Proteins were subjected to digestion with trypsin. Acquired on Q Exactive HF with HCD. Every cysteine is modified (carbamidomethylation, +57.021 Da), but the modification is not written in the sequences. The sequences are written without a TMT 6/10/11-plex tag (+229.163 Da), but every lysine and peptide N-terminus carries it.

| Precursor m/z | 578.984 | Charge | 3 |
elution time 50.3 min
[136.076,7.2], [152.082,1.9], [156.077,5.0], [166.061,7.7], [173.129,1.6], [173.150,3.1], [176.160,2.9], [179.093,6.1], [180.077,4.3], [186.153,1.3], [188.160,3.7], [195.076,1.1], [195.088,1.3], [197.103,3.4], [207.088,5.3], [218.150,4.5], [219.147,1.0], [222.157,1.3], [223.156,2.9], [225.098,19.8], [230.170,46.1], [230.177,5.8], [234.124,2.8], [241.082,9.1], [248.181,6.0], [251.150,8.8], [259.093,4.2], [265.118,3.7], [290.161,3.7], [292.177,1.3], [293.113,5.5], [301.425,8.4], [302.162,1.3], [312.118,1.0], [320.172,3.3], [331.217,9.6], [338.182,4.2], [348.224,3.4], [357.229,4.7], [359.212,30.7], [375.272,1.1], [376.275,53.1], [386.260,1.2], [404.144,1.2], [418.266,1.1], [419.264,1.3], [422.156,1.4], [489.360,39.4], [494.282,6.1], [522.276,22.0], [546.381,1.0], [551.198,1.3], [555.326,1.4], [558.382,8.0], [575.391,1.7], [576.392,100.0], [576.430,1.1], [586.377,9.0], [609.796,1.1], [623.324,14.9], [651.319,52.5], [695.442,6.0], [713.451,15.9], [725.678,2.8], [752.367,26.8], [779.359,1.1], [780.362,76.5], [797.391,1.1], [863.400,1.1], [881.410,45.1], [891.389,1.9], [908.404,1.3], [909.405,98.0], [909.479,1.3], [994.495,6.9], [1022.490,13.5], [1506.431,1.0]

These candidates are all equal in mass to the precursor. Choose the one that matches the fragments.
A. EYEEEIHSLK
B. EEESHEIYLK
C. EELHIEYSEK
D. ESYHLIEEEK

Selected: A, EYEEEIHSLK. How many b and y ions match? 11 for A, 3 for B, 2 for C and 2 for D.

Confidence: 99%
Peak annotations:
136.08 imm Y
197.10 internal-HS-CO
207.09 internal-HS-H2O
223.16 internal-IH-CO
225.10 internal-HS
230.17 cleaved tag
241.08 internal-EE-H2O
251.15 internal-IH
259.09 internal-EE
265.12 internal-YE-CO
293.11 internal-YE
320.17 internal-IHS-H2O
331.22 a1
338.18 internal-IHS
348.22 y4-H2O 2+
357.23 y4 2+
359.21 b1
376.28 y1
404.14 internal-YEE-H2O
422.16 internal-YEE
489.36 y2
494.28 a2
522.28 b2
551.20 internal-YEEE
558.38 y3-H2O
576.39 y3
623.32 a3
651.32 b3
695.44 y4-H2O
713.45 y4
752.37 a4
780.36 b4
881.41 a5
891.39 b5-H2O
909.41 b5
994.50 a6
1022.49 b6